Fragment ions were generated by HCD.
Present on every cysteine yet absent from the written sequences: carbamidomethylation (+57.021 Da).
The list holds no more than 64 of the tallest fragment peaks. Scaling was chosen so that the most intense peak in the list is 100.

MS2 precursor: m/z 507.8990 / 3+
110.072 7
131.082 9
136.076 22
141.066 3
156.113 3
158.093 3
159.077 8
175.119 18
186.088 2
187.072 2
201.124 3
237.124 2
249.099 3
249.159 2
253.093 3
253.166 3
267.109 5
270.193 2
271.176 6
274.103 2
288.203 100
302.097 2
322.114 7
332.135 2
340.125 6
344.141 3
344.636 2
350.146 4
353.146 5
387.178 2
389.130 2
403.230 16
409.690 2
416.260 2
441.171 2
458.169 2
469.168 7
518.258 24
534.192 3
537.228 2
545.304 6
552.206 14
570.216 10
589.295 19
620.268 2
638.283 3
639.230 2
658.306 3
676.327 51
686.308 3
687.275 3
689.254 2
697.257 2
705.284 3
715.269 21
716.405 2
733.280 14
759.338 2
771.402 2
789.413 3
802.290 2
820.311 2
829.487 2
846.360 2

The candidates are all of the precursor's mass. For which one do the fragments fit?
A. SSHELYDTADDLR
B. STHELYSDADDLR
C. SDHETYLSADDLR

Result: C, SDHETYLSADDLR. How many b and y ions does each candidate match? 6 for A, 6 for B and 12 for C.

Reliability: very strong
Labelled peaks: 175.119 y1+; 288.203 y2+; 403.230 y3+; 518.258 y4+; 589.295 y5+; 676.327 y6+; 789.413 y7+; 340.125 b3+; 469.168 b4+; 570.216 b5+; 733.280 b6+; 846.360 b7+; 158.093 y1-NH3+; 270.193 y2-H2O+; 271.176 y2-NH3+; 771.402 y7-H2O+; 322.114 b3-H2O+; 552.206 b5-H2O+; 715.269 b6-H2O+; 441.171 a4+; 705.284 a6+; 131.082 int SA-CO; 141.066 int SA-H2O; 159.077 int SA; 187.072 int AD; 201.124 int LS; 249.099 int HE-H2O; 253.093 int DH; 267.109 int HE; 274.103 int SAD; 302.097 int ADD; 389.130 int SADD; 110.072 imm(H); 136.076 imm(Y)